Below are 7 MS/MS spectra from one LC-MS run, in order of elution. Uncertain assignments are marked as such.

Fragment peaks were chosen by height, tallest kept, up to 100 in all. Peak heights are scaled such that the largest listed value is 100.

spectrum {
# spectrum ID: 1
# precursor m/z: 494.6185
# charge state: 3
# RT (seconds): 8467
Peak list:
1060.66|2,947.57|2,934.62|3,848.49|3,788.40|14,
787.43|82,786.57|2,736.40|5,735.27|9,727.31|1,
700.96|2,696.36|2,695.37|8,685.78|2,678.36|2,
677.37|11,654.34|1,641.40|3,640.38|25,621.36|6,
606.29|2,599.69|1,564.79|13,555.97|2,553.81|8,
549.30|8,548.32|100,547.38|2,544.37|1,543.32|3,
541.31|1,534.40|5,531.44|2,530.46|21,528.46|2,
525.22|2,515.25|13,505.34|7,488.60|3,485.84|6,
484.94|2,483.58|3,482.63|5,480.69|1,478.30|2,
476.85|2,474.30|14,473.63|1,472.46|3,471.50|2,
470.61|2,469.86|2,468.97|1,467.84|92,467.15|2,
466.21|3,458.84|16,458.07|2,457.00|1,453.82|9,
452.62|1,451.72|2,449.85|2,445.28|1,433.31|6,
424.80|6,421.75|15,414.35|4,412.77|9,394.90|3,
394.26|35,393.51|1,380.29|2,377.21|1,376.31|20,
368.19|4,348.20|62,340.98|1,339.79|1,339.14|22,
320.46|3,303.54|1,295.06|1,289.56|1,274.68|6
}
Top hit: (+229.16)-ALPEFFN(+0.98)GK(+229.16)
Conf.: 0.99
Matched intensity: 67%
Bond coverage: 6 of 8
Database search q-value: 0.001
Annotation:
| m/z | ion |
|---|---|
| 376.31 | y1 |
| 433.31 | y2 |
| 548.32 | y3 |
| 274.68 | y3^2 |
| 695.37 | y4 |
| 348.20 | y4^2 |
| 421.75 | y5^2 |
| 414.35 | b2 |
| 640.38 | b4 |
| 787.43 | b5 |
| 394.26 | b5^2 |
| 934.62 | b6 |
| 467.84 | b6^2 |
| 553.81 | b8^2 |
| 458.84 | b6-H2O^2 |
| 377.21 | y1 M+1 |
| 549.30 | y3 M+1 |
| 641.40 | b4 M+1 |
| 696.36 | y4 M+1 |
| 788.40 | b5 M+1 |

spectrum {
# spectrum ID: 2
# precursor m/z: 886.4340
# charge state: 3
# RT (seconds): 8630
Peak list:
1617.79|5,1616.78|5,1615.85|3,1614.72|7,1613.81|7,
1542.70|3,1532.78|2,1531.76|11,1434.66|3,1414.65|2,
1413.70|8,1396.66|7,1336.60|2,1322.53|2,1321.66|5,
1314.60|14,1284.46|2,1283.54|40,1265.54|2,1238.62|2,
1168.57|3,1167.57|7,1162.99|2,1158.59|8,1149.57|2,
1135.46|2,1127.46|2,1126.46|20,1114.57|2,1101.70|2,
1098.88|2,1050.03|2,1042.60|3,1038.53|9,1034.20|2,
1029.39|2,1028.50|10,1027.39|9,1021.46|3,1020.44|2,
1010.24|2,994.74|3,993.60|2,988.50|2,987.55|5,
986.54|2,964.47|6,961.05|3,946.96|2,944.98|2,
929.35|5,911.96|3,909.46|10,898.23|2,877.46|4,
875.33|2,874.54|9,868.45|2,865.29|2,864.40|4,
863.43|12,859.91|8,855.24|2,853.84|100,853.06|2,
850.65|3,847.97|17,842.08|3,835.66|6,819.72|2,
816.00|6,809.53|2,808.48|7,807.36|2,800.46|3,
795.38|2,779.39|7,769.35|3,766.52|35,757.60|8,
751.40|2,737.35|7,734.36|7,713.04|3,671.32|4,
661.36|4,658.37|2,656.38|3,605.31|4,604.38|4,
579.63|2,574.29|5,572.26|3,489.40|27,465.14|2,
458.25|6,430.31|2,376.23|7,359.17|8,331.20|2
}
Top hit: (+229.16)-SGES(+79.97)VEEVPLYGNLHYLQTGR
Conf.: 0.65
Other possibilities: (+229.16)-S(+79.97)GESVEEVPLYGNLHYLQTGR (0.30)
The peaks do not settle the modification site.
Organism: Homo sapiens
Annotation, taking the likeliest candidate:
| m/z | ion |
|---|---|
| 574.29 | y5 |
| 737.35 | y6 |
| 874.54 | y7 |
| 987.55 | y8 |
| 1158.59 | y10 |
| 1321.66 | y11 |
| 661.36 | y11^2 |
| 1434.66 | y12 |
| 1531.76 | y13 |
| 766.52 | y13^2 |
| 816.00 | y14^2 |
| 994.74 | y17^2 |
| 769.35 | b5 |
| 1027.39 | b7 |
| 1126.46 | b8 |
| 1336.60 | b10 |
| 961.05 | b15^2 |
| 1042.60 | b16^2 |
| 757.60 | y13-H2O^2 |
| 1613.81 | y14-NH3 |
| 572.26 | b4-H3PO4 |
| 671.32 | b5-H3PO4 |
| 800.46 | b6-H3PO4 |
| 929.35 | b7-H3PO4 |
| 1028.50 | b8-H3PO4 |
| 1238.62 | b10-H3PO4 |
| 911.96 | b15-H3PO4^2 |
| 993.60 | b16-H3PO4^2 |
| 1050.03 | b17-H3PO4^2 |
| 853.84 | p-H3PO4^3 |
| 988.50 | y8 M+1 |
| 1029.39 | b8-H3PO4 M+1 |
| 1127.46 | b8 M+1 |
| 1322.53 | y11 M+1 |
| 1532.78 | y13 M+1 |
| 1614.72 | y14-NH3 M+1 |

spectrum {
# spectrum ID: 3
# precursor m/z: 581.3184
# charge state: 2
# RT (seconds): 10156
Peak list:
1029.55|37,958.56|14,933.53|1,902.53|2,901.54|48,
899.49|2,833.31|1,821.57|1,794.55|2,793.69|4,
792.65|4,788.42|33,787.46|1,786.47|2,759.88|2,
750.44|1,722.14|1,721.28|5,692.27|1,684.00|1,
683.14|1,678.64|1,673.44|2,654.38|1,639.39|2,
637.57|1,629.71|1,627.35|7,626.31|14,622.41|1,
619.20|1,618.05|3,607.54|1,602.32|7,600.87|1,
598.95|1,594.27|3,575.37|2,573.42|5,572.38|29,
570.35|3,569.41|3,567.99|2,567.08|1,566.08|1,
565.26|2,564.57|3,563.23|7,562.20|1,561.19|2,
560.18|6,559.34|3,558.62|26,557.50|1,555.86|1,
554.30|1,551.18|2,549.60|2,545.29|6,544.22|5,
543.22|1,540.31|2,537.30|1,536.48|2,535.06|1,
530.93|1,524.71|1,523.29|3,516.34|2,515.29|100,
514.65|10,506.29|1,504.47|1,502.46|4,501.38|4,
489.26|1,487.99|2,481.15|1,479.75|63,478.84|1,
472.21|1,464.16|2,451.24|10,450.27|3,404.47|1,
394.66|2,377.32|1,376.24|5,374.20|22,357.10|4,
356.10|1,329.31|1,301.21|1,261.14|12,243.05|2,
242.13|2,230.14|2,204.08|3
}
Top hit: (+229.16)-VC(+57.02)LWLGAN
Conf.: 0.99
Matched intensity: 36%
Bond coverage: 5 of 7
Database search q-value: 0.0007
Organism: Homo sapiens
Annotation:
| m/z | ion |
|---|---|
| 204.08 | y2 |
| 261.14 | y3 |
| 374.20 | y4 |
| 560.18 | y5 |
| 602.32 | b3 |
| 788.42 | b4 |
| 901.54 | b5 |
| 958.56 | b6 |
| 1029.55 | b7 |
| 357.10 | y4-NH3 |
| 572.38 | p-H2O^2 |
| 561.19 | y5 M+1 |
| 902.53 | b5 M+1 |

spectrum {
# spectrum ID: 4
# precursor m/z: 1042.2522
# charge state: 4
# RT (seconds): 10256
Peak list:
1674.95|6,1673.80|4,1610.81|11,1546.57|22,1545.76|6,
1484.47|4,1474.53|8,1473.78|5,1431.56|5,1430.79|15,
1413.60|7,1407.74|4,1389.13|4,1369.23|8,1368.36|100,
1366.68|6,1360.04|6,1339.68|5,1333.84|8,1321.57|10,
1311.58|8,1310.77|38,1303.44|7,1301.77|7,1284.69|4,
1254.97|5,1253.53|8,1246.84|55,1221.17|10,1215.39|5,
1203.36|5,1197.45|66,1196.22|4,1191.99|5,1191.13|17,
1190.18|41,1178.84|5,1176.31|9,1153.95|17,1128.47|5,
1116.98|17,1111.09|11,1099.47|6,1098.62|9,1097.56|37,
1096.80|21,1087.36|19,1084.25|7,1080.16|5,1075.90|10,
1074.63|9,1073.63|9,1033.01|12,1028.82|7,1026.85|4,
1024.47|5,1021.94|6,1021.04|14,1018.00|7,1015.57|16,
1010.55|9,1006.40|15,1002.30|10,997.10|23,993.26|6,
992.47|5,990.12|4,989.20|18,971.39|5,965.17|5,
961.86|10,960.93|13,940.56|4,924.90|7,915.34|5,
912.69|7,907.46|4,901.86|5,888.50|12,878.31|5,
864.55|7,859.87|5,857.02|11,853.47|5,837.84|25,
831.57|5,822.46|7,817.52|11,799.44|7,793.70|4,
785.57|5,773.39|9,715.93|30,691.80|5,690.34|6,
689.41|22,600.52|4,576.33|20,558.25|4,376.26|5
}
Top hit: (+229.16)-M(+15.99)VVGGAQAGDAGTYHC(+57.02)TAAEWIQDPDGSWAQIAEK(+229.16) via the M+1 peak
Conf.: 0.95
Matched intensity: 48%
Bond coverage: 14 of 34
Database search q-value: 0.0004
Organism: Homo sapiens
Annotation:
| m/z | ion |
|---|---|
| 376.26 | y1 |
| 576.33 | y3 |
| 817.52 | y5 |
| 1074.63 | y7 |
| 1333.84 | y10 |
| 1430.79 | y11 |
| 715.93 | y11^2 |
| 1545.76 | y12 |
| 773.39 | y12^2 |
| 1673.80 | y13 |
| 1321.57 | y21^2 |
| 1197.45 | y32^3 |
| 997.10 | b18^2 |
| 1096.80 | b20^2 |
| 1190.18 | b21^2 |
| 1246.84 | b22^2 |
| 1310.77 | b23^2 |
| 1368.36 | b24^2 |
| 1474.53 | b26^2 |
| 1546.57 | b28^2 |
| 1674.95 | b30^2 |
| 799.44 | y5-H2O |
| 689.41 | y4 or b5 |
| 888.50 | y6 or b7 |
| 1087.36 | y17^2 or y28-H2O^3 |

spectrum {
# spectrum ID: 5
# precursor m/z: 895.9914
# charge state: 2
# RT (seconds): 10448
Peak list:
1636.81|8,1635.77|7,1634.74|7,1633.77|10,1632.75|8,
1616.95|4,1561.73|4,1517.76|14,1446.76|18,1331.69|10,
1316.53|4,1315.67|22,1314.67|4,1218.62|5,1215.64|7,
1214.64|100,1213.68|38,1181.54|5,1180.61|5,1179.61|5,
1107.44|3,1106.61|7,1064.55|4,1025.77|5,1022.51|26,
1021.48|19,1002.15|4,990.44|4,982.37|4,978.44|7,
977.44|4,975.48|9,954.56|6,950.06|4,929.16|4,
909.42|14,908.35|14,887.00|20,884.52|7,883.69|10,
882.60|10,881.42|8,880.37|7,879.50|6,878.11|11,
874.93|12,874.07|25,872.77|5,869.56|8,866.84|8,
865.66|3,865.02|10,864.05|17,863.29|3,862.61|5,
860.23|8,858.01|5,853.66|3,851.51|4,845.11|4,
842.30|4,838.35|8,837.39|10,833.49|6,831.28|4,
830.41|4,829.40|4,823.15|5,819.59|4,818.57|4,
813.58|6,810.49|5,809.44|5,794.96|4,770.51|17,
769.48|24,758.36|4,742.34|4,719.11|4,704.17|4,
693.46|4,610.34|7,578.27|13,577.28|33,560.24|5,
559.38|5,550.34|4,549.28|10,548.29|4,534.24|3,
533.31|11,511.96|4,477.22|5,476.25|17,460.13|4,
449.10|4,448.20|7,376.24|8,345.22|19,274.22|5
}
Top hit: (+229.16)-DMTPYALPVIGEVR via the M+1 peak
Conf.: 0.99
Matched intensity: 26%
Bond coverage: 8 of 13
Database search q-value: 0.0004
Organism: Homo sapiens
Annotation:
| m/z | ion |
|---|---|
| 274.22 | y2 |
| 460.13 | y4 |
| 769.48 | y7 |
| 882.60 | y8 |
| 1213.68 | y11 |
| 1314.67 | y12 |
| 345.22 | b1 |
| 476.25 | b2 |
| 577.28 | b3 |
| 837.39 | b5 |
| 908.35 | b6 |
| 1021.48 | b7 |
| 448.20 | a2 |
| 549.28 | a3 |
| 809.44 | a5 |
| 880.37 | a6 |
| 477.22 | b2 M+1 |
| 578.27 | b3 M+1 |

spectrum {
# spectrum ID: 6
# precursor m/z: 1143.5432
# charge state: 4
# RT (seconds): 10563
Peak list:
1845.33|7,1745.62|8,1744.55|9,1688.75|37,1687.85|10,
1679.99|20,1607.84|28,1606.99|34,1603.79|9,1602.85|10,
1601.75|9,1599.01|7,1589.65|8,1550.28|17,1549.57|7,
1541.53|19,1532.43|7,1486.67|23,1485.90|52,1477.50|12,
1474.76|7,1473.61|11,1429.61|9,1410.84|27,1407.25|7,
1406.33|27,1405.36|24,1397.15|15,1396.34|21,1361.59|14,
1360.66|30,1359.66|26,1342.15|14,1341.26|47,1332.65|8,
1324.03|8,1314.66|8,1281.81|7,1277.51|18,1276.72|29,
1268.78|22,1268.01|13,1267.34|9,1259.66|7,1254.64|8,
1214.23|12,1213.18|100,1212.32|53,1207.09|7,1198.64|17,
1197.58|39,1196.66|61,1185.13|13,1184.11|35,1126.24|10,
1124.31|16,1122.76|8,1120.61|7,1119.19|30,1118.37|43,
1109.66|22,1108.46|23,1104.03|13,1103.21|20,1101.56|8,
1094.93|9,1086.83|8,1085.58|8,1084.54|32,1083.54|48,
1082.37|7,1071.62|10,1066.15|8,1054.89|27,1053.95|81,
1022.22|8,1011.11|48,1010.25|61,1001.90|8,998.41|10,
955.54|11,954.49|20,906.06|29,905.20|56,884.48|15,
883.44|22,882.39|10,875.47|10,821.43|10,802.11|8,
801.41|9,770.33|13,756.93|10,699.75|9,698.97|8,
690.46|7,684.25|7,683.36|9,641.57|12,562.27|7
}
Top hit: (+229.16)-IPQDSIAEIYNQC(+57.02)EEQGMESPLPAEDDN(+0.98)AIREHLC(+57.02)IR
Conf.: 0.85
Matched intensity: 38%
Bond coverage: 16 of 36
Organism: Homo sapiens
Annotation:
| m/z | ion |
|---|---|
| 756.93 | y12^2 |
| 821.43 | y13^2 |
| 1053.95 | y18^2 |
| 1118.37 | y19^2 |
| 1184.11 | y20^2 |
| 1212.32 | y21^2 |
| 1341.26 | y23^2 |
| 1485.90 | y25^2 |
| 1549.57 | y26^2 |
| 1606.99 | y27^2 |
| 1071.62 | y27^3 |
| 683.36 | b4 |
| 770.33 | b5 |
| 883.44 | b6 |
| 954.49 | b7 |
| 1083.54 | b8 |
| 1196.66 | b9 |
| 1359.66 | b10 |
| 1473.61 | b11 |
| 1601.75 | b12 |
| 1276.72 | y22^2 or b20^2 |
| 884.48 | b6 M+1 |
| 955.54 | b7 M+1 |
| 1084.54 | b8 M+1 |
| 1197.58 | b9 M+1 |
| 1474.76 | b11 M+1 |
| 1602.85 | b12 M+1 |

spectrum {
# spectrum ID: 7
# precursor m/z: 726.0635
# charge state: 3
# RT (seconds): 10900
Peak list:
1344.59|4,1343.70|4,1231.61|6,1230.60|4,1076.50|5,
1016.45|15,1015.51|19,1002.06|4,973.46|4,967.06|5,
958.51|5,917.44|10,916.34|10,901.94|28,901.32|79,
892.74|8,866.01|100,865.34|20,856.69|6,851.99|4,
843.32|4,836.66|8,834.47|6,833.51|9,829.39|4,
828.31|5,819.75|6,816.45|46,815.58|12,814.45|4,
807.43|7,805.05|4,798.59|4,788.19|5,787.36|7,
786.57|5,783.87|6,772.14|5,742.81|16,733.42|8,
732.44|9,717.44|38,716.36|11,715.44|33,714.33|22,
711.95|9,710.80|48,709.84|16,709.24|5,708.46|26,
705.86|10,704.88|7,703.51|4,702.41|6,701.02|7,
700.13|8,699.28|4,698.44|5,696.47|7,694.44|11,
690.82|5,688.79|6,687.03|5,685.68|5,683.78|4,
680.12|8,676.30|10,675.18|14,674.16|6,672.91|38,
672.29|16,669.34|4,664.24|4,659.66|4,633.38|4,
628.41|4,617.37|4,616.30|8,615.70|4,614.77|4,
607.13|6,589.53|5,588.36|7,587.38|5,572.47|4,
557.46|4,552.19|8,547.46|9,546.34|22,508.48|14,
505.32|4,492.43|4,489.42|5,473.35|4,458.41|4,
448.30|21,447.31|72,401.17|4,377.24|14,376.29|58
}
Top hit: (+229.16)-Q(+0.98)DLEAEVSQLTGEVAK(+229.16)
Conf.: 0.85
Matched intensity: 37%
Bond coverage: 12 of 15
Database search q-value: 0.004
Organism: Homo sapiens
Annotation:
| m/z | ion |
|---|---|
| 376.29 | y1 |
| 447.31 | y2 |
| 546.34 | y3 |
| 732.44 | y5 |
| 833.51 | y6 |
| 851.99 | y14^2 |
| 587.38 | b3 |
| 787.36 | b5 |
| 916.34 | b6 |
| 1015.51 | b7 |
| 508.48 | b7^2 |
| 552.19 | b8^2 |
| 1230.60 | b9 |
| 1343.70 | b10 |
| 672.29 | b10^2 |
| 865.34 | b14^2 |
| 901.32 | b15^2 |
| 715.44 | y5-NH3 |
| 377.24 | y1 M+1 |
| 448.30 | y2 M+1 |
| 547.46 | y3 M+1 |
| 834.47 | y6 M+1 |
| 1016.45 | b7 M+1 |

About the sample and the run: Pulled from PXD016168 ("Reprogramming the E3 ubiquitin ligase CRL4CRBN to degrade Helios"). Sampled organism(s): Homo sapiens. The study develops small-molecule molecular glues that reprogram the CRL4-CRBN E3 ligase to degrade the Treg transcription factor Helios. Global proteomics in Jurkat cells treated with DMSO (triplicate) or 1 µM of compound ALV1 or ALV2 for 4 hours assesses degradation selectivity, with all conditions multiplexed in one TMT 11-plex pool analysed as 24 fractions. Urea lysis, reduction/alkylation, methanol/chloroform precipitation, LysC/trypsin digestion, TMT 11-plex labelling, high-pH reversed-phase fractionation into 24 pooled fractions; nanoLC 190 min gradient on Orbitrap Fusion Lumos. The sample: run type: fraction series; strain: Jurkat; material: cells; health: T-cell acute lymphoblastic leukemia cell line; time: 4 hours; tmt channels: vehicle (DMSO) x3, ALV1 1 µM, ALV2 1 µM; fraction: 5. Enzymatic digestion was performed using trypsin. Instrument = Orbitrap Fusion Lumos; fragmentation = CID. The fragment scans are low resolution (about ±0.5 m/z).